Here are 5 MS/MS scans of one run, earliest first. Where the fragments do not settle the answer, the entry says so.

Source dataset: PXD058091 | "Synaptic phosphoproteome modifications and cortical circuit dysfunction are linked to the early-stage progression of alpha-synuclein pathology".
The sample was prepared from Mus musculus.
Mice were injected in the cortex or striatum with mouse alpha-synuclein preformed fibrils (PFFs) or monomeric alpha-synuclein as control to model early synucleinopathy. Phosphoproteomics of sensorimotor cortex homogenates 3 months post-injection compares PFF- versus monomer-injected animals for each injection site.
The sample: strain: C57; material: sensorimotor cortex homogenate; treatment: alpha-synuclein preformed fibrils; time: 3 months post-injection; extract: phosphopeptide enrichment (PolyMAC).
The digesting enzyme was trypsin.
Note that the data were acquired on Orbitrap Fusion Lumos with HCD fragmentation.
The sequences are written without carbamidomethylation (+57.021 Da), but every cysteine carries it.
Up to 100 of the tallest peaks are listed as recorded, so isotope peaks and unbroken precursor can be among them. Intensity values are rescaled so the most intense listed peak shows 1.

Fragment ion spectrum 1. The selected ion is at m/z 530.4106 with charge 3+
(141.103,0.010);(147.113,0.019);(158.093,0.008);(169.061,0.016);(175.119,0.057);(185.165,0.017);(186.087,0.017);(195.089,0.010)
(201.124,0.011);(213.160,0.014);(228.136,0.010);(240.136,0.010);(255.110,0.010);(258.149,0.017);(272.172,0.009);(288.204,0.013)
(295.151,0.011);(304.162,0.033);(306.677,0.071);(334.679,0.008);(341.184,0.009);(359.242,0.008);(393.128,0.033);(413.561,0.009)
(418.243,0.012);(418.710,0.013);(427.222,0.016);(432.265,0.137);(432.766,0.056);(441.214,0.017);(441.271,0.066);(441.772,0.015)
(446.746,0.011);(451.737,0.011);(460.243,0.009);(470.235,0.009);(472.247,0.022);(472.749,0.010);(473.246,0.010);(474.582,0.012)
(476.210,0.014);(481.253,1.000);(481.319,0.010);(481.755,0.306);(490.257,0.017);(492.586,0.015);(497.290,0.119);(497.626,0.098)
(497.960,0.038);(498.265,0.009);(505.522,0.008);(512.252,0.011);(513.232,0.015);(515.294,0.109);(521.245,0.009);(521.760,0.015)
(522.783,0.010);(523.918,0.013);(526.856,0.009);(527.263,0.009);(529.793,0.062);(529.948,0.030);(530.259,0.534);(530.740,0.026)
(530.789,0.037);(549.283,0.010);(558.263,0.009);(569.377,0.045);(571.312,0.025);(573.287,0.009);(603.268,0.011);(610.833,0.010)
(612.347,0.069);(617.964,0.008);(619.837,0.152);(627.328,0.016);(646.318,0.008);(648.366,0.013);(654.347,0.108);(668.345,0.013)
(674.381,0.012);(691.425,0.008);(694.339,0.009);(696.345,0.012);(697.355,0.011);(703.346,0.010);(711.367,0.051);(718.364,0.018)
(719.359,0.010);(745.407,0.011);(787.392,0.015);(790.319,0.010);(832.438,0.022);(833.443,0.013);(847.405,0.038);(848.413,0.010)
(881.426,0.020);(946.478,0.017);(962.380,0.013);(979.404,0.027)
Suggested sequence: unknown
Observed mass: 1588.210 Da

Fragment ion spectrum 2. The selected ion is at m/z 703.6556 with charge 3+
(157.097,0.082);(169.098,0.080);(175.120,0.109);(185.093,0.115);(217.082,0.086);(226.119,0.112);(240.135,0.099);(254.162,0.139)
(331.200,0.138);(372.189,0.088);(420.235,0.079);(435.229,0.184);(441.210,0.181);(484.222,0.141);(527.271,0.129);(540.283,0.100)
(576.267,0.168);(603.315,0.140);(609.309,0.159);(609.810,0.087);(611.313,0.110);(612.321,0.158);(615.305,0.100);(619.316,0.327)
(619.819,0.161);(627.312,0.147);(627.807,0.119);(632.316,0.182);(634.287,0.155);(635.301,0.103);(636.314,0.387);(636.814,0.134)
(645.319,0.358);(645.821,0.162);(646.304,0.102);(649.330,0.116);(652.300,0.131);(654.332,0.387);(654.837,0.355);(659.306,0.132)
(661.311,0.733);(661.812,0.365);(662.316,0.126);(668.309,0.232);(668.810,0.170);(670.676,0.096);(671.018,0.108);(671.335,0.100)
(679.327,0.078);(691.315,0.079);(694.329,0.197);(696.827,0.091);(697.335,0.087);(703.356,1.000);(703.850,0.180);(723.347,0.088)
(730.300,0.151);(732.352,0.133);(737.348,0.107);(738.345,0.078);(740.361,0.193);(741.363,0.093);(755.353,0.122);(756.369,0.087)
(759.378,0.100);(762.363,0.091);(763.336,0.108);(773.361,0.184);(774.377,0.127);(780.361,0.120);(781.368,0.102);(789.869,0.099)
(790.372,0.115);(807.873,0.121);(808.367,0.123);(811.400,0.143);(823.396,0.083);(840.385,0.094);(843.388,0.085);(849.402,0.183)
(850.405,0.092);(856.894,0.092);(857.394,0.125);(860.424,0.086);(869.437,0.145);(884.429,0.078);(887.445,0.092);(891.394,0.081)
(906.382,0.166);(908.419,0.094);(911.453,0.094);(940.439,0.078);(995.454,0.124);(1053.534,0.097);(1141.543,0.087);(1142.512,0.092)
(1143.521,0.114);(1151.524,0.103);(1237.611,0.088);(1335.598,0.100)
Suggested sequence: none found
Observed mass: 2107.945 Da

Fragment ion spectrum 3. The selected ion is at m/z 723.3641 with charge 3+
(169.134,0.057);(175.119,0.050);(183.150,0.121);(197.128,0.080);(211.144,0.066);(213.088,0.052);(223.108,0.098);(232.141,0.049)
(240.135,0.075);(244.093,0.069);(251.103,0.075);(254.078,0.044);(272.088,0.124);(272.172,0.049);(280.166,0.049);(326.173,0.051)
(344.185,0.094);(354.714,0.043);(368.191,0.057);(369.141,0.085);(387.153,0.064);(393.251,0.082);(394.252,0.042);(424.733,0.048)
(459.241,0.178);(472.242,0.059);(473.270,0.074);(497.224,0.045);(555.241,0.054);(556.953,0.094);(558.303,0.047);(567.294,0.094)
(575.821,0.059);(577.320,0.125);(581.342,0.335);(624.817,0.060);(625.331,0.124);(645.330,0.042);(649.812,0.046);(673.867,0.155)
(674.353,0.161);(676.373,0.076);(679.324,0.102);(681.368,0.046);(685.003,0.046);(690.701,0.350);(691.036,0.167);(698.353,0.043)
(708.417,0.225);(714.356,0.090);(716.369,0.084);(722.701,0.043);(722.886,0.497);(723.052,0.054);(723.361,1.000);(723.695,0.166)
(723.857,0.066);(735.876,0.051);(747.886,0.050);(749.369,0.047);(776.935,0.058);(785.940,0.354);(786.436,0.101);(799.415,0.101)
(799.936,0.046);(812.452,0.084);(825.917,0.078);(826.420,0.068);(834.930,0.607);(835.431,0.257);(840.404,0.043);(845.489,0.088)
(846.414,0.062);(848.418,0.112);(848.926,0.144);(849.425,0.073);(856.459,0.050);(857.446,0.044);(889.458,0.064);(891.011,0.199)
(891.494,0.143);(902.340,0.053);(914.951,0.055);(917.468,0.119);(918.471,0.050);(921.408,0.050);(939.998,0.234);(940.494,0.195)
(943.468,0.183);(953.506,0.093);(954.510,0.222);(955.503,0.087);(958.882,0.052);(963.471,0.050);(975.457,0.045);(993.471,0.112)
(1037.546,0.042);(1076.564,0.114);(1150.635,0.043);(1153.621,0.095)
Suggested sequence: no confident match
Observed mass: 2167.070 Da

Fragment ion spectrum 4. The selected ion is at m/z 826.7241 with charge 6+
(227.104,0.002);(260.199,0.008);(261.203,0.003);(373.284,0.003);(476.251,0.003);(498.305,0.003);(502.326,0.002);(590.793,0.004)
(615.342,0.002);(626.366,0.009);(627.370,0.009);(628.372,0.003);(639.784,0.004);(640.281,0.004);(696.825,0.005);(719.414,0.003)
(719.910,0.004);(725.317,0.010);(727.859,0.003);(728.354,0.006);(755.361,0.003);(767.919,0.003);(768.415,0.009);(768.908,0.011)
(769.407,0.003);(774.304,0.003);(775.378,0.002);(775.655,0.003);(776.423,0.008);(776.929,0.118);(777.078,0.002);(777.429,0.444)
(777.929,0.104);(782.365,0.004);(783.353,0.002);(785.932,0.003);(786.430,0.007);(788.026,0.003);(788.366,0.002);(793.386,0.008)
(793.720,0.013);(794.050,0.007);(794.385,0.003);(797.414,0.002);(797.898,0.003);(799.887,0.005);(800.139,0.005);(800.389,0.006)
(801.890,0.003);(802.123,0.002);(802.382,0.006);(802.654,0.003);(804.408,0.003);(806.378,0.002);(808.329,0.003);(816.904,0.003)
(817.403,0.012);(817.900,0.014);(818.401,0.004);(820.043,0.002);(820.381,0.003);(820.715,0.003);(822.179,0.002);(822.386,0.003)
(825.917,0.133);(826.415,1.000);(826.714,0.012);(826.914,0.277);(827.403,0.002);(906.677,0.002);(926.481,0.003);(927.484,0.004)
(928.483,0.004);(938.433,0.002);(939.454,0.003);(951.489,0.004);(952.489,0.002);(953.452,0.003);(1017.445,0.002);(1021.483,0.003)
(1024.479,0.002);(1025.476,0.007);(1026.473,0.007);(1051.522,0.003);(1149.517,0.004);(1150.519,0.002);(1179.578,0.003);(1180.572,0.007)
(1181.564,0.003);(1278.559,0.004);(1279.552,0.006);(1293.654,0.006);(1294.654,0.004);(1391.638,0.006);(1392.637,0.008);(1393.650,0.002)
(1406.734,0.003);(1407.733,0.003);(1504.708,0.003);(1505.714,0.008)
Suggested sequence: no confident match
Observed mass: 4954.301 Da

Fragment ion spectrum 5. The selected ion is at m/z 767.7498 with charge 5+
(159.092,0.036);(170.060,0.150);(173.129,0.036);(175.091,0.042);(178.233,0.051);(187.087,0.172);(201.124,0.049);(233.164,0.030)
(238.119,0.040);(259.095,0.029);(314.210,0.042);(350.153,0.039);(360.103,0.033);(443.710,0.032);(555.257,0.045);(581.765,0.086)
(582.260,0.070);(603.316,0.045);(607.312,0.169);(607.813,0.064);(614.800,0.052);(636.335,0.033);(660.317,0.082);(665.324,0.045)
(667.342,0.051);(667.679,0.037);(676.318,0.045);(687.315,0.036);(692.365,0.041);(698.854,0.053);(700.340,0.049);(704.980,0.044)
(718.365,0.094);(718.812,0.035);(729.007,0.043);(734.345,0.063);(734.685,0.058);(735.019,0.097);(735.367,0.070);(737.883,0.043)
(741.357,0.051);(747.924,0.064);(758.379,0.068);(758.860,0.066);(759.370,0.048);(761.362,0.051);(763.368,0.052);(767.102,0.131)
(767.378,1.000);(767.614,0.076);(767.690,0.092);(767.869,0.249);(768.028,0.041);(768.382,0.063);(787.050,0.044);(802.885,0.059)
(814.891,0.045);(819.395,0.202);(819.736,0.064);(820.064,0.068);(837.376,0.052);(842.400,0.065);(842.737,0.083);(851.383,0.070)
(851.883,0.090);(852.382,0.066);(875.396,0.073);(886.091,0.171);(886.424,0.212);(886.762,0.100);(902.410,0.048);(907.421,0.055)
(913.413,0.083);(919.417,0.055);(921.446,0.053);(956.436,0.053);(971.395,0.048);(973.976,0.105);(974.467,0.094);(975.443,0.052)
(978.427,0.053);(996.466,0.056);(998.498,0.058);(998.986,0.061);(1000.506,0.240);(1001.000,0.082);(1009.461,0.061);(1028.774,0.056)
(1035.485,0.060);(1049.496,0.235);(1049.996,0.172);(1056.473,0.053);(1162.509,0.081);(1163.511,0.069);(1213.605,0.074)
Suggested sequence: not identified
Observed mass: 3833.713 Da